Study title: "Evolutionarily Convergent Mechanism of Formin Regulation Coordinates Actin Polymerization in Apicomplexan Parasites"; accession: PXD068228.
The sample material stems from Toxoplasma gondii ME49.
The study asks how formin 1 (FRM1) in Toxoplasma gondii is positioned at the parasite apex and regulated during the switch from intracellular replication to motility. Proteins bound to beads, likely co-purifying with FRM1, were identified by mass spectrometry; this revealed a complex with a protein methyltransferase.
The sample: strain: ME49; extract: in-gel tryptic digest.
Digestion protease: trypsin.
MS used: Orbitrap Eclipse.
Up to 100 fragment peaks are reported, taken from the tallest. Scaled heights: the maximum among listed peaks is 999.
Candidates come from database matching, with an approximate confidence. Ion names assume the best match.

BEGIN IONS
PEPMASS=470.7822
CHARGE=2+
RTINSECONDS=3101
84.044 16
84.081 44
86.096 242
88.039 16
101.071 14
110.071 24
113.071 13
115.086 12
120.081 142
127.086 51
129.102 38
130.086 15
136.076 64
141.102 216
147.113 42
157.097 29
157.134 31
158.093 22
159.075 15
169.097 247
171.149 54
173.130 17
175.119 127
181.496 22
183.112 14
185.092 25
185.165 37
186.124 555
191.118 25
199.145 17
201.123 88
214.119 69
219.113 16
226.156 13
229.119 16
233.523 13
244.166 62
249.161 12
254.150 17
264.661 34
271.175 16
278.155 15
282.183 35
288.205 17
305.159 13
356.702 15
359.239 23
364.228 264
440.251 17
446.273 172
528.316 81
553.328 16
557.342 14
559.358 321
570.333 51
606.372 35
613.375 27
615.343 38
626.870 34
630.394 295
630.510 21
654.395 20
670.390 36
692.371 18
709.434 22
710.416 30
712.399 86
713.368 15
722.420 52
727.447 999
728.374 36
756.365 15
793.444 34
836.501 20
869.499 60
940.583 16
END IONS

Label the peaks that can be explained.
86.10: immonium L/I
141.10: PA-CO internal
158.09: y1-NH3
159.08: SA internal
169.10: PA internal
173.13: LS-CO internal
175.12: y1
183.11: LS-H2O internal
186.12: a2
201.12: LS internal
214.12: b2
271.18: y2-NH3
282.18: PAL internal
288.21: y2
359.24: y3
364.23: y7++
440.25: PALSA internal
446.27: y4
559.36: y5
630.39: y6
709.43: y7-H2O
710.42: y7-NH3
727.45: y7

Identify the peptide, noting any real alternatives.
NVPALSALR
Posterior probability: 99%

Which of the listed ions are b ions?
b2.

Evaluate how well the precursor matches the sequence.
Theoretical m/z = 470.7824, thus error = -0.3 ppm.

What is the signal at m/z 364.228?
It is y7++ at m/z 364.228: the last 7 residues (PALSALR), charge 2+.

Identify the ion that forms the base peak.
m/z 727.447 is assigned as y7, that is, the last 7 residues (PALSALR), charge 1+.